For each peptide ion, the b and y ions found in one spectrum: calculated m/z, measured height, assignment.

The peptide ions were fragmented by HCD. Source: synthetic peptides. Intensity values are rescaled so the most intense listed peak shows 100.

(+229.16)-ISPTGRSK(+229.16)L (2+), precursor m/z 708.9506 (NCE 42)
1074.647 [72](y8) 987.615 [49](y7) 928.541 [9](b7) 841.509 [11](b6) 685.408 [11](b5) 643.403 [9](b8^2) 576.392 [26](y3) 537.827 [10](y8^2)
489.360 [13](y2) 430.286 [69](b2) 343.254 [100](b1)

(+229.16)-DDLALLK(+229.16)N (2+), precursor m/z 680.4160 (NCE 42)
1015.635 [3](y7) 900.608 [6](y6) 870.513 [18](b6) 787.524 [8](y5) 757.429 [49](b5) 716.487 [8](y4) 644.345 [79](b4) 614.389 [9](b7^2)
603.403 [15](y3) 573.308 [41](b3) 490.319 [22](y2) 460.224 [100](b2) 345.197 [28](b1)

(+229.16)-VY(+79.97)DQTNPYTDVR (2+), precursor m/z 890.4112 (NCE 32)
1605.703 [3](b11) 1506.635 [17](b10) 1451.584 [3](y11) 1290.561 [3](b8) 1208.554 [2](y10) 1093.527 [14](y9) 1030.444 [21](b6) 965.469 [3](y8)
916.401 [4](b5) 864.421 [6](y7) 815.354 [6](b4) 750.378 [16](y6) 687.295 [28](b3) 653.325 [1](y5) 572.268 [4](b2) 490.262 [4](y4)
389.214 [4](y3) 329.239 [11](b1) 274.187 [100](y2) 175.119 [15](y1)

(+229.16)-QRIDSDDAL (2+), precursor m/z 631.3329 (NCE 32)
1130.564 [2](b8) 1059.527 [3](b7) 944.500 [1](b6) 742.441 [1](b4) 627.414 [1](b3) 565.786 [22](b8^2) 530.267 [100](b7^2) 472.754 [36](b6^2)
415.240 [2](b5^2) 371.724 [37](b4^2) 358.229 [1](b1) 203.139 [3](y2) 132.102 [4](y1)

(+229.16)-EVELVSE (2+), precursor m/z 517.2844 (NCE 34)
886.508 [8](b6) 799.476 [42](b5) 700.408 [100](b4) 587.324 [58](b3) 458.281 [8](b2) 447.245 [2](y4) 359.213 [6](b1) 334.161 [2](y3)
235.092 [68](y2) 148.060 [32](y1)

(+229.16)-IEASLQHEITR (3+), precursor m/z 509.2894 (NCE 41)
1054.564 [3](y9) 871.509 [15](b6) 783.411 [12](y6) 743.450 [19](b5) 655.352 [48](y5) 630.366 [100](b4) 543.334 [69](b3) 518.293 [54](y4)
472.297 [61](b2) 389.251 [31](y3) 343.254 [27](b1) 328.180 [15](y5^2) 276.167 [16](y2) 175.119 [48](y1)

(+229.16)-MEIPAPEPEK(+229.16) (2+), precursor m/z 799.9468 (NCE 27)
1238.683 [2](y9) 1223.618 [3](b9) 1109.640 [7](y8) 996.556 [68](y7) 899.504 [5](y6) 828.466 [34](y5) 771.427 [21](b5) 731.414 [2](y4)
700.390 [4](b4) 603.337 [100](b3) 602.371 [48](y3) 555.324 [3](y8^2) 498.782 [3](y7^2) 490.253 [63](b2) 414.737 [3](y5^2) 376.276 [17](y1)
361.211 [12](b1)

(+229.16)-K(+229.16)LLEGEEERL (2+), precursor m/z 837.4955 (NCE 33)
1386.788 [17](b8) 1257.745 [31](b7) 1128.703 [18](b6) 1087.563 [23](y9) 999.660 [5](b5) 974.479 [14](y8) 942.639 [45](b4) 861.395 [13](y7)
813.596 [16](b3) 732.352 [66](y6) 700.512 [40](b2) 693.898 [17](b8^2) 675.331 [3](y5) 629.376 [11](b7^2) 587.428 [79](b1) 564.855 [7](b6^2)
546.288 [35](y4) 417.246 [100](y3) 288.203 [51](y2) 132.102 [2](y1)

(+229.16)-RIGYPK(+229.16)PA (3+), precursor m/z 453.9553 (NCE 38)
974.587 [3](y7) 861.503 [2](y6) 816.493 [9](b5) 804.482 [2](y5) 719.440 [11](b4) 641.418 [26](y4) 587.379 [21](b6^2) 556.377 [4](b3)
544.366 [15](y3) 499.355 [2](b2) 408.750 [11](b5^2) 360.224 [12](b4^2) 321.213 [2](y4^2) 278.692 [10](b3^2) 193.639 [9](b1^2) 187.108 [100](y2)

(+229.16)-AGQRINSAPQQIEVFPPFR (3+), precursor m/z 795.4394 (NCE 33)
1742.922 [5](y15) 1629.838 [6](y14) 1622.881 [3](b13) 1515.795 [5](y13) 1428.763 [8](y12) 1380.755 [4](b11) 1357.726 [43](y11) 1260.674 [13](y10)
1252.696 [10](b10) 1132.615 [26](y9) 1105.600 [13](b18^2) 1042.555 [6](y18^2) 1027.585 [27](b8) 1004.556 [38](y8) 956.547 [10](b7) 935.013 [13](b15^2)
891.472 [58](y7) 869.515 [4](b6) 861.478 [26](b14^2) 811.944 [97](b13^2) 762.430 [44](y6) 755.473 [2](b5) 747.423 [33](b12^2) 690.881 [100](b11^2)
679.367 [4](y11^2) 663.361 [42](y5) 642.388 [4](b4) 626.852 [54](b10^2) 562.822 [15](b9^2) 516.293 [83](y4) 514.296 [41](b8^2) 486.287 [11](b3)
478.777 [21](b7^2) 435.261 [7](b6^2) 419.240 [15](y3) 378.240 [2](b5^2) 358.229 [5](b2) 322.187 [5](y2) 321.698 [13](b4^2) 301.207 [13](b1)
258.650 [4](y4^2) 175.119 [45](y1) 120.081 [22](immonium F)

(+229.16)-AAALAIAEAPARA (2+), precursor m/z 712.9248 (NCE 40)
1124.642 [19](y12) 1053.605 [20](y11) 1011.604 [9](b9) 982.568 [16](y10) 940.567 [20](b8) 869.484 [20](y9) 811.524 [24](b7) 798.447 [18](y8)
740.487 [35](b6) 685.363 [15](y7) 668.401 [4](b12^2) 627.403 [100](b5) 614.326 [10](y6) 556.366 [62](b4) 485.283 [77](y5) 443.282 [79](b3)
414.246 [44](y4) 372.244 [58](b2) 301.207 [59](b1) 246.156 [6](y2)